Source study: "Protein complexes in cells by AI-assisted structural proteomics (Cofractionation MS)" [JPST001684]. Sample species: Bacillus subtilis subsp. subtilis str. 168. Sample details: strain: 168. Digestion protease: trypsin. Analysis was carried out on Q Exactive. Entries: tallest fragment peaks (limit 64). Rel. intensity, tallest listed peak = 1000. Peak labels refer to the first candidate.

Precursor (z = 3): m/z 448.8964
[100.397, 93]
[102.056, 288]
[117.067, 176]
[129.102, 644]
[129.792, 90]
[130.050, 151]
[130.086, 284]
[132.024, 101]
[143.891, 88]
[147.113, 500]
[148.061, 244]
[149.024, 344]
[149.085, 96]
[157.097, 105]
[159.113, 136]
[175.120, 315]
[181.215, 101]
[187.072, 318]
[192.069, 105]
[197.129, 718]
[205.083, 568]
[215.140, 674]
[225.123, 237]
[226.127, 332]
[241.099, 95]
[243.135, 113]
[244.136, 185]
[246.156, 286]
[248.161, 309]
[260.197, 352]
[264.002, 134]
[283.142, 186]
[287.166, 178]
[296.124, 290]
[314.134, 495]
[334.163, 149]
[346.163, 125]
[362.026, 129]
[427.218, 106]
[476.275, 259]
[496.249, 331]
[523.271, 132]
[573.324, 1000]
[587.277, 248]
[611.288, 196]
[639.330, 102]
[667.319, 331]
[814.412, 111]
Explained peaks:
m/z 147.11: y1 +K
m/z 260.20: y2 +I
m/z 476.28: y4 +SE
m/z 573.32: y5 +P
m/z 287.17: y5 2+
m/z 243.14: b2 +EL
m/z 129.10: y1-H2O
m/z 130.09: y1-NH3
m/z 225.12: b2-H2O
m/z 496.25: b4-H2O
m/z 611.29: b5-NH3
m/z 667.32: b6-H2O
m/z 334.16: b6-H2O 2+
m/z 102.06: a1
m/z 215.14: a2
m/z 296.12: int PSE-H2O
m/z 314.13: int PSE
m/z 427.22: int PSEI
Top hit: ELDRNGSPSEIK - 90%
Precursor mass error: -0.5 ppm; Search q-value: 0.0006